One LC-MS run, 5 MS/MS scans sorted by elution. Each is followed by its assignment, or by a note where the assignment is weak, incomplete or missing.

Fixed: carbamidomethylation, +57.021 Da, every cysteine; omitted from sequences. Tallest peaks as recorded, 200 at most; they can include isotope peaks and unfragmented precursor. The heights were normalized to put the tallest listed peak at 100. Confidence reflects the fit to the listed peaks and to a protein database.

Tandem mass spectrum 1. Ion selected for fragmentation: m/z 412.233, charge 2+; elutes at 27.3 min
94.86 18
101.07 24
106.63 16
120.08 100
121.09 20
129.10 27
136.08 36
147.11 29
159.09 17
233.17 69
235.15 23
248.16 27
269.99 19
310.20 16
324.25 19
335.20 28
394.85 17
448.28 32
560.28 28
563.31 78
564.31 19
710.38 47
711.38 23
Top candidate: LFDLSTK
Confidence in the match: almost certain
Other candidates: none close
Mods: none
Chemical formula: C38H62N8O12
Calculated mass: 822.4487 Da
Explained intensity: 68%
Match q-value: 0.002
Fragment assignments: 120.08 F immonium; 563.31 y5; 233.17 a2; 710.38 y6; 448.28 y4; 147.11 y1; 335.20 y3; 129.10 y1-H2O; 248.16 y2; 711.38 y6 iso1; 121.09 F immonium iso1; 564.31 y5 iso1

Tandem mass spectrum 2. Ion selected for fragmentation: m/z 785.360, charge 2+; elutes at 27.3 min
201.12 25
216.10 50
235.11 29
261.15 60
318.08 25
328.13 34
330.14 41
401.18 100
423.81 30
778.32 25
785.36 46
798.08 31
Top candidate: TNNAISFESNSGSLE
Confidence in the match: more likely than not
Other candidates: none close
Fragment assignments: 401.18 b4; 261.15 y2; 216.10 b2; 785.36 prec^2+; 330.14 b3; 235.11 int SF; 201.12 int IS

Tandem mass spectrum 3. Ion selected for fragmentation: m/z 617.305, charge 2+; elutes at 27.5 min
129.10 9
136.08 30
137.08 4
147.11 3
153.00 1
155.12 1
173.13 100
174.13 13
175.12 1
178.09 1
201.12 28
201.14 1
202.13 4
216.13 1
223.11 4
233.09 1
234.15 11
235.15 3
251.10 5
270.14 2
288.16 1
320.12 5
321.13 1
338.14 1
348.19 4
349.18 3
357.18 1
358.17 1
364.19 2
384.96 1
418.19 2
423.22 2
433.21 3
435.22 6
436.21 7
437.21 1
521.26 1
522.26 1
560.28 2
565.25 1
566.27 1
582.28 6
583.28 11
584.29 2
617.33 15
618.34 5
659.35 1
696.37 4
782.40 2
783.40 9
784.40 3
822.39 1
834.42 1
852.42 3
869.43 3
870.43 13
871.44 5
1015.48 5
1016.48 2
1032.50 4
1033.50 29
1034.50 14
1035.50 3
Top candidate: TVYSSIFSN(deam)SK
Confidence in the match: almost certain
Other candidates: none close
Mods: deamidation on N9
Chemical formula: C55H84N12O20
Calculated mass: 1232.5925 Da
Explained intensity: 77%
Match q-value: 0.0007
Fragment assignments: 173.13 a2; 136.08 Y immonium; 1033.50 y9; 201.12 b2; 1034.50 y9 iso1; 174.13 a2 iso1; 870.43 y8; 234.15 y2; 583.28 y5; 783.40 y7; 436.21 y4; 871.44 y8 iso1; 1015.48 y9-H2O; 137.08 Y immonium iso1; 696.37 y6; 202.13 b2 iso1; 349.18 y3; 1035.50 y9 iso2; 784.40 y7 iso1; 235.15 y2 iso1; 433.21 b4-H2O; 147.11 y1; 852.42 y8-H2O; 584.29 y5 iso1; 1016.48 y9-H2O iso1; 418.19 y4-H2O; 364.19 b3; 288.16 int SSI; 216.13 y2-H2O; 437.21 y4 iso1; 338.14 int YSS

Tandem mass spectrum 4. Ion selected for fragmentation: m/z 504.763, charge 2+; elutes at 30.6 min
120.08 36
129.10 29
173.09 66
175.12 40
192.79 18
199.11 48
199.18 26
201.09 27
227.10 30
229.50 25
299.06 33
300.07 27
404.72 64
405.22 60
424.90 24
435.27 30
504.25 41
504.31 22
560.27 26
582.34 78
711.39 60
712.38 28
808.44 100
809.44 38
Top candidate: AEPEFFIR
Confidence in the match: almost certain
Other candidates: none close
Mods: none
Chemical formula: C48H69N11O13
Calculated mass: 1007.5076 Da
Explained intensity: 69%
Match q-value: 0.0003
Specificity: one end was not made by the enzyme
Fragment assignments: 808.44 y6; 582.34 y4; 173.09 a2; 404.72 y6^2+; 711.39 y5; 405.22 y6^2+ iso1; 199.11 int EP-CO; 175.12 y1; 809.44 y6 iso1; 120.08 F immonium; 435.27 y3; 227.10 int EP; 201.09 b2

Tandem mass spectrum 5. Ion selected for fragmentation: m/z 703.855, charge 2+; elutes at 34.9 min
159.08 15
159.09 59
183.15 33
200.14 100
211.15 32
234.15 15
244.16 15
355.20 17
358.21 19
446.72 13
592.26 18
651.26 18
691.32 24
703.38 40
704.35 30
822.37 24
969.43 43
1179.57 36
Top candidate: NIPLFMVQN(deam)DSK
Confidence in the match: more likely than not
Other candidates: NIPLFMVQ(deam)NDSK [less likely]
Positional isomers that this scan does not fully resolve.
Fragment assignments (first sequence): 200.14 a2; 969.43 y8; 1179.57 y10; 183.15 int IP-CO; 211.15 int IP; 822.37 y7; 691.32 y6; 358.21 int PLF; 592.26 y5; 234.15 y2

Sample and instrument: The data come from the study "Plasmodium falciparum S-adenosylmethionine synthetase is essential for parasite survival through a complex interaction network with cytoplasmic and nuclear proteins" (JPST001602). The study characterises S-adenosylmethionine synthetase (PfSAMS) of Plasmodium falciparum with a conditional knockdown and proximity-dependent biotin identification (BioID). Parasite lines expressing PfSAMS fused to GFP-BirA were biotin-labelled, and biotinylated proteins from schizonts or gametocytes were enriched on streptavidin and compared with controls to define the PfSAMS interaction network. Biotin labelling (50 µM); streptavidin bead enrichment; SP3 tryptic digestion; nanoLC on HSS-T3 C18 with a 40-min gradient; Orbitrap Exploris 480 positive-mode DDA Top10; label-free quantification in MaxQuant; three technical replicates. Conditions of this sample: organism: Plasmodium falciparum; strain: NF54; extract: streptavidin pull-down of biotinylated proteins; method: nanoLC-MS/MS Orbitrap Exploris 480 DDA positive mode. The digestion used trypsin. These are HCD spectra.